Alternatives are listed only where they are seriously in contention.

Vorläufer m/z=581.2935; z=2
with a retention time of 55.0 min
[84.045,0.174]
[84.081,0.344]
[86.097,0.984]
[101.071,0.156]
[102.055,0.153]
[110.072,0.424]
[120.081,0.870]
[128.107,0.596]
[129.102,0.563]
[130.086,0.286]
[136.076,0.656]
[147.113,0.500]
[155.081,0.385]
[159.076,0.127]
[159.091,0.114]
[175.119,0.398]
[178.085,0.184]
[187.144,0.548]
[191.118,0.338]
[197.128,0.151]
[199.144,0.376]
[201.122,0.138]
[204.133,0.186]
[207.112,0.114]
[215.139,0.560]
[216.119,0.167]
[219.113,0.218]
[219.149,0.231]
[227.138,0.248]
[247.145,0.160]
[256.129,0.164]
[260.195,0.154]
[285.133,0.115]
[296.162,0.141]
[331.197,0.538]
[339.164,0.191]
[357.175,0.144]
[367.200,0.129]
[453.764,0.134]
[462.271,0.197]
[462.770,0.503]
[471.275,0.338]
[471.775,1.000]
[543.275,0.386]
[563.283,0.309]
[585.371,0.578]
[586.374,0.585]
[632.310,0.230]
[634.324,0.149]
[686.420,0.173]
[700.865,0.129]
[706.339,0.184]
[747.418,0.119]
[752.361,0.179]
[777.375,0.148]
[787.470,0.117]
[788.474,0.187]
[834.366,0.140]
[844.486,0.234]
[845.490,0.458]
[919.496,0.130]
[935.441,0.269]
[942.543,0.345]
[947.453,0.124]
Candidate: (+42.01)-LASAAYPDPSK
Reliability: moderate
Not ruled out: none close
Neutral mass: 1160.572 Da
Fragment assignments:
[84.045,0.174] none
[84.081,0.344] imm(K-NH3)
[86.097,0.984] imm(L/I)
[101.071,0.156] none
[102.055,0.153] none
[110.072,0.424] none
[120.081,0.870] none
[128.107,0.596] a1
[129.102,0.563] y1-H2O
[130.086,0.286] y1-NH3
[136.076,0.656] imm(Y)
[147.113,0.500] y1
[155.081,0.385] none
[159.076,0.127] none
[159.091,0.114] none
[175.119,0.398] none
[178.085,0.184] none
[187.144,0.548] none
[191.118,0.338] none
[197.128,0.151] none
[199.144,0.376] a2
[201.122,0.138] none
[204.133,0.186] none
[207.112,0.114] none
[215.139,0.560] none
[216.119,0.167] none
[219.113,0.218] none
[219.149,0.231] none
[227.138,0.248] b2
[247.145,0.160] none
[256.129,0.164] none
[260.195,0.154] none
[285.133,0.115] none
[296.162,0.141] b3-H2O
[331.197,0.538] y3
[339.164,0.191] none
[357.175,0.144] none
[367.200,0.129] b4-H2O
[453.764,0.134] none
[462.271,0.197] none
[462.770,0.503] none
[471.275,0.338] none
[471.775,1.000] none
[543.275,0.386] y5
[563.283,0.309] none
[585.371,0.578] none
[586.374,0.585] none
[632.310,0.230] none
[634.324,0.149] none
[686.420,0.173] none
[700.865,0.129] none
[706.339,0.184] y6
[747.418,0.119] none
[752.361,0.179] none
[777.375,0.148] y7
[787.470,0.117] none
[788.474,0.187] none
[834.366,0.140] none
[844.486,0.234] none
[845.490,0.458] none
[919.496,0.130] none
[935.441,0.269] y9
[942.543,0.345] none
[947.453,0.124] none

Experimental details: This sample is of Mus musculus origin. Jejunum enterocyte lysates (Triton X-100/NP40); lactose-agarose pull-down with on-bead trypsin/LysC digestion, or Gal3-His Ni-NTA pull-down, SDS-PAGE band, in-gel digestion, StageTip desalting; nanoLC-MS/MS on Q Exactive HF-X or Orbitrap Fusion. The proteins underwent trypsin digestion. The fragmentation method was HCD.